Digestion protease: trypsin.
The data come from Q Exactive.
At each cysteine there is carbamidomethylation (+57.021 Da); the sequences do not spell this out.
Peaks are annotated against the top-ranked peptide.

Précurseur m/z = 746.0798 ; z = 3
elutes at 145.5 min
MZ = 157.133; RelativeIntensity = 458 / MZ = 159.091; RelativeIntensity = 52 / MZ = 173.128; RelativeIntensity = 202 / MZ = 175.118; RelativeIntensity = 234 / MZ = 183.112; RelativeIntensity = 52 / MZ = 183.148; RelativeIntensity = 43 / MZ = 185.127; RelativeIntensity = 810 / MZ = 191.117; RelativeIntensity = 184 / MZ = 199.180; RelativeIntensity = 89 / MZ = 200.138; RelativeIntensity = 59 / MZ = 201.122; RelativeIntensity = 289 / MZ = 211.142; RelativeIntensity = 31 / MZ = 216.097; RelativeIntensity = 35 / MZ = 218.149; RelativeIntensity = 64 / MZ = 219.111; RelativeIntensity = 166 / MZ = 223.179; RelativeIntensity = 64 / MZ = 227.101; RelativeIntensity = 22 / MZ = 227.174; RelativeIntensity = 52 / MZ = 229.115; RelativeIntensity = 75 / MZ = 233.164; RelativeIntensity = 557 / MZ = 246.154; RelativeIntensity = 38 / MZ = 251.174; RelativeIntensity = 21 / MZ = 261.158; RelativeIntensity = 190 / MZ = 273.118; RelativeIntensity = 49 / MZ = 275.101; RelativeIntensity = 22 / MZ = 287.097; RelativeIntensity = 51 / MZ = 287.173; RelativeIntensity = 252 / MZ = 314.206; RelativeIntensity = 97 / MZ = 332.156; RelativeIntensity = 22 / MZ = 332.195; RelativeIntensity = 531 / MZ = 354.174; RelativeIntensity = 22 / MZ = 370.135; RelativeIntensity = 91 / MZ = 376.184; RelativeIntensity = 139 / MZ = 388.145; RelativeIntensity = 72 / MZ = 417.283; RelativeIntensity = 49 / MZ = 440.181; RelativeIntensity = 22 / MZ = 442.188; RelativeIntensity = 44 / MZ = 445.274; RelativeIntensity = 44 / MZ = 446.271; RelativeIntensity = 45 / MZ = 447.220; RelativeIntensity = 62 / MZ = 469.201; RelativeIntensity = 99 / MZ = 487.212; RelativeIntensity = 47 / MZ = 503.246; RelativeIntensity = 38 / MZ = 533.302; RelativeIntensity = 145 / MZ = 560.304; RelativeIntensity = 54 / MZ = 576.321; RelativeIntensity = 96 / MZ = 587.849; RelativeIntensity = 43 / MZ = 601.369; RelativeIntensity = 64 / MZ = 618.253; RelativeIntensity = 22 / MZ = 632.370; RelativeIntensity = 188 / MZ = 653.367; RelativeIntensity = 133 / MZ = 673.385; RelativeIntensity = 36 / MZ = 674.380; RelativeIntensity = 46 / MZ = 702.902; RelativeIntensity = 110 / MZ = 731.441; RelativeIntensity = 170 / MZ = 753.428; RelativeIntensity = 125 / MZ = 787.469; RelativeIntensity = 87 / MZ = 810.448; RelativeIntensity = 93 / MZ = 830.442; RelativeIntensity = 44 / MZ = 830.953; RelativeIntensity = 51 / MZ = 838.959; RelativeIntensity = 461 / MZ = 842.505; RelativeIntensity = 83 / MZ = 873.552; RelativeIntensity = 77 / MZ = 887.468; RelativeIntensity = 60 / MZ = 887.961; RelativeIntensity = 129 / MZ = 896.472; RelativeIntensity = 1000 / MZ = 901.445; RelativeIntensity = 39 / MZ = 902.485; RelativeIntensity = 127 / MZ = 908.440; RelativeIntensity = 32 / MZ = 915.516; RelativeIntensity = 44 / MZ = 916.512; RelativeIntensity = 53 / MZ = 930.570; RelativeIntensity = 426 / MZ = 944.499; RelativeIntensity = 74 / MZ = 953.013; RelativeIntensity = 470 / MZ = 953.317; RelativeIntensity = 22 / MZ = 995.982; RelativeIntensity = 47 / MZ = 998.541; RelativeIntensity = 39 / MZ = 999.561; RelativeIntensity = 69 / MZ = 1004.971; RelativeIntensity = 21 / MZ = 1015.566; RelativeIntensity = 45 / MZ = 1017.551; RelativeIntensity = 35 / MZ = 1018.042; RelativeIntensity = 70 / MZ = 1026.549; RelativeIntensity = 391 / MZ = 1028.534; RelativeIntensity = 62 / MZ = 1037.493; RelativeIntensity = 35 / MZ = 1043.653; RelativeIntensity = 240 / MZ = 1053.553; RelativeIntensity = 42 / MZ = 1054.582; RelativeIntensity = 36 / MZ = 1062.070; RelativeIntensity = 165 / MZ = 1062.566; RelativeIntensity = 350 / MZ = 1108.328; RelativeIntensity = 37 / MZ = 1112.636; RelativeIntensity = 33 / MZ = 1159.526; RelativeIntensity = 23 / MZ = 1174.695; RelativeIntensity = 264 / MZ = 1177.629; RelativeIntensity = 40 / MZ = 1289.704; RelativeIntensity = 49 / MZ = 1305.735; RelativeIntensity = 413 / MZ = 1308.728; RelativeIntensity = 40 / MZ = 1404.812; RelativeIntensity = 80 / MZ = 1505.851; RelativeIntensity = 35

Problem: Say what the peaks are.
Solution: a2 at 157.133, int(TV-CO) at 173.128, y1 at 175.118, int(TV-H2O) at 183.112, b2 at 185.127, int(AF-CO) at 191.117, int(TV) at 201.122, int(NT) at 216.097, int(AF) at 219.111, int(FL-CO) at 233.164, y2 at 246.154, int(FL) at 261.158, int(GNT) at 273.118, int(DGN) at 287.097, b3 at 332.195, int(FLD) at 376.184, int(DGNT) at 388.145, a4 at 417.283, b4 at 445.274, y4 at 446.271, int(AFLD) at 447.220, b5 at 560.304, y11 2+ at 587.849, y12 2+ at 653.367, y13 2+ at 702.902, y14 2+ at 753.428, y15 2+ at 810.448, y16-NH3 2+ at 830.442, y16 2+ at 838.959, b17-NH3 2+ at 887.468, y17-NH3 2+ at 887.961, y17 2+ at 896.472, y18-NH3 2+ at 944.499, y18 2+ at 953.013, y19-H2O 2+ at 1017.551, y19-NH3 2+ at 1018.042, y19 2+ at 1026.549, y20-NH3 2+ at 1053.553, y20 2+ at 1062.070, y20 2+ isotope at 1062.566, y11 at 1174.695, y12 at 1305.735, y13 at 1404.812, y14 at 1505.851

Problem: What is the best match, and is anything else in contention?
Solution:
1) IAFLDGNTVMM(+15.99)LGKVIATVAR (near certain, 99%)